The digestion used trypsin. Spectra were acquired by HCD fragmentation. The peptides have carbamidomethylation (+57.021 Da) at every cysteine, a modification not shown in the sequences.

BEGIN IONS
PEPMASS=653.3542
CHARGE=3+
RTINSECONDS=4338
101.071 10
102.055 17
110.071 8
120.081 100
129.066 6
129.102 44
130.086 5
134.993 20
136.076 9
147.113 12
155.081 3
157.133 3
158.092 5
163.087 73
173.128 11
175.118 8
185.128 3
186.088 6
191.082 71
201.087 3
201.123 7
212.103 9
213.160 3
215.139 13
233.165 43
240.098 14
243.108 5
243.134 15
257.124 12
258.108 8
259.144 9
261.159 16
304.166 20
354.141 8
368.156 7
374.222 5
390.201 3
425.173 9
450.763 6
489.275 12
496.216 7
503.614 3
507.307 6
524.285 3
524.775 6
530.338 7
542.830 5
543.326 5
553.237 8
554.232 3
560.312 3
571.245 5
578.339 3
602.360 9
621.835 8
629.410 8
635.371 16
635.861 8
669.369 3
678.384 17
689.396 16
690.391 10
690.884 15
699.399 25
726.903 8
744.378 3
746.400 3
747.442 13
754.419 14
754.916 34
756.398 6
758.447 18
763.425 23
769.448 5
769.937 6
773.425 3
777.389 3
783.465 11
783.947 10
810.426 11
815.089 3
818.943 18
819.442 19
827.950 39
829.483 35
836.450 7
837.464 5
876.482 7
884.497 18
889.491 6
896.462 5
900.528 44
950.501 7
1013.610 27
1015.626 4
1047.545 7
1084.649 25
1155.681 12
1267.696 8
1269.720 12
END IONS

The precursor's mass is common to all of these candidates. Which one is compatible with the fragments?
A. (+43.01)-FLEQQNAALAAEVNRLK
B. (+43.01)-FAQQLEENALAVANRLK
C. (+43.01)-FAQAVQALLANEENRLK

Select A ((+43.01)-FLEQQNAALAAEVNRLK). A count of matched b and y ions gives 21 for A, 4 for B and 5 for C.

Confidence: confident
Peak assignments:
101.071,imm(Q)
102.055,imm(E)
120.081,imm(F)
129.102,y1-H2O
130.086,y1-NH3
147.113,y1
157.133,int(AL-CO)
158.092,int(NA-CO)
163.087,a1
185.128,int(AL)
186.088,int(NA)
191.082,b1
201.087,int(AE)
215.139,int(LE-CO)
240.098,int(EQ-H2O)
243.108,int(QN)
243.134,int(LE)
257.124,int(QQ)
258.108,int(EQ)
304.166,b2
450.763,y8 2+
507.307,y9 2+
530.338,y4
542.830,y10 2+
578.339,y11 2+
629.410,y5
635.371,y12 2+
690.391,y13-H2O 2+
690.884,y13-NH3 2+
699.399,y13 2+
754.419,y14-H2O 2+
754.916,y14-NH3 2+
758.447,y6
763.425,y14 2+
818.943,y15-H2O 2+
819.442,y15-NH3 2+
827.950,y15 2+
829.483,y7
884.497,y16 2+
900.528,y8
1013.610,y9
1084.649,y10
1155.681,y11
1269.720,y12